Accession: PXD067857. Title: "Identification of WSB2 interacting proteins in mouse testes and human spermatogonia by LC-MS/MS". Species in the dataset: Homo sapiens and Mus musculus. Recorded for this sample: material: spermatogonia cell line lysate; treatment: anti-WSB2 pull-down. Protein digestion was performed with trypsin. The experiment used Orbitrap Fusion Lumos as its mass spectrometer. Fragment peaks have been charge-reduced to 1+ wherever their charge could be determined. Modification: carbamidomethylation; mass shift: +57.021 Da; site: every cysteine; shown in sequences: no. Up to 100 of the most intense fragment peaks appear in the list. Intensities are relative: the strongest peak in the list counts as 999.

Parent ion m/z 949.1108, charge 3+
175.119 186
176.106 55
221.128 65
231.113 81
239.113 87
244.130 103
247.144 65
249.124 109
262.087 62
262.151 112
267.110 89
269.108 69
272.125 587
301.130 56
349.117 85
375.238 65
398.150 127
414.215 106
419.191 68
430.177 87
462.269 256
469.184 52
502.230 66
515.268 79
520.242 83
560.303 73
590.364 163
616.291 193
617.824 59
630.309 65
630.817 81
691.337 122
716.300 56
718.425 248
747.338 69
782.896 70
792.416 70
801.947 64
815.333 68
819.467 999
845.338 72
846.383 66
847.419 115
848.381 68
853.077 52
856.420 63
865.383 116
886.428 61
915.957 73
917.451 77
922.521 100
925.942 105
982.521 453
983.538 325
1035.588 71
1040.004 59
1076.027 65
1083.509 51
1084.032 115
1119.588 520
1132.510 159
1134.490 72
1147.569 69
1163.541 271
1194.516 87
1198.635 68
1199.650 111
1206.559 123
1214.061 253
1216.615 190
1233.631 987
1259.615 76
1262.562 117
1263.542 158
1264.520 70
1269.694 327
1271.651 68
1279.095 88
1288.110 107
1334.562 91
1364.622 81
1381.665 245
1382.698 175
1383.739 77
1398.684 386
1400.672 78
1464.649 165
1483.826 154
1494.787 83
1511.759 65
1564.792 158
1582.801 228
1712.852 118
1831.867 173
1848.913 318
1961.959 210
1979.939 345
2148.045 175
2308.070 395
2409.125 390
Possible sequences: unassigned
Neutral mass: 2844.311 Da